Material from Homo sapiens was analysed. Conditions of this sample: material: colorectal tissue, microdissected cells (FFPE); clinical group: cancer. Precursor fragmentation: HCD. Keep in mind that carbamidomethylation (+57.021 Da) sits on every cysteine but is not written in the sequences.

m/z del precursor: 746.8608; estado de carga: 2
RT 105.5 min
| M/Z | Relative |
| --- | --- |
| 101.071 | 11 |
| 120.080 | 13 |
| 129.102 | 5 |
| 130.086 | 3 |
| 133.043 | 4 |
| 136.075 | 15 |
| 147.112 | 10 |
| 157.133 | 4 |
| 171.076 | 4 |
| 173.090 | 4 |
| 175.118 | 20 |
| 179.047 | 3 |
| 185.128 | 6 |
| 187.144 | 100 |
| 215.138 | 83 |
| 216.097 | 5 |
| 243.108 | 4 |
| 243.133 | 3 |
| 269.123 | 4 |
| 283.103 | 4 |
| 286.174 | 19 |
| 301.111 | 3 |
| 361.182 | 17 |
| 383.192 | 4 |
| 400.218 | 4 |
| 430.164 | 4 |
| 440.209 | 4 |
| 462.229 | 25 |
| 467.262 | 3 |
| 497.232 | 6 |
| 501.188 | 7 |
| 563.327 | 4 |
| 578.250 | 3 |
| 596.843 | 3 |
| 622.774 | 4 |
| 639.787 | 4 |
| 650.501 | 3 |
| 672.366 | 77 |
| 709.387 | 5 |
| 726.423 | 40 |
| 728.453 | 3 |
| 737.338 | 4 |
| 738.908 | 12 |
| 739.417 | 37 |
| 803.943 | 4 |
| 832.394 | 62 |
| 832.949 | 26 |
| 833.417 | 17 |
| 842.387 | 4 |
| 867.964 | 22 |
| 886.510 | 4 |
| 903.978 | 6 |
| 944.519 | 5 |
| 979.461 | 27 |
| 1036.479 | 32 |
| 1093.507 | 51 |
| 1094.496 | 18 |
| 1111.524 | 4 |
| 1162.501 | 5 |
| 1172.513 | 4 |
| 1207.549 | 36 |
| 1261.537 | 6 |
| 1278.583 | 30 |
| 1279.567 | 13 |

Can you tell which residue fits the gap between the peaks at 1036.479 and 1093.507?
The two peaks differ by 57.028; this matches glycine (G), residue mass 57.021.

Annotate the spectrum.
175.118 = y1 +R, 361.182 = y3 +GE, 462.229 = y4 +T, 672.366 = y6 +PI, 832.394 = y7 +C, 979.461 = y8 +F, 1036.479 = y9 +G, 1093.507 = y10 +G, 1207.549 = y11 +N, 1278.583 = y12 +A, 215.138 = b2 +TL, 286.174 = b3 +A, 400.218 = b4 +N, 383.192 = b4-NH3, 440.209 = b5-NH3, 497.232 = b6-NH3, 187.144 = a2, 157.133 = LA-CO internal, 185.128 = LA internal, 243.108 = ANG internal, 120.080 = immonium F, 133.043 = immonium C(cam)

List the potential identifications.
TLANGGFCPITGER
P(correct): 99%

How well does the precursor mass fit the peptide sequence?
Error in ppm: -4.7 (calculated m/z 746.8643).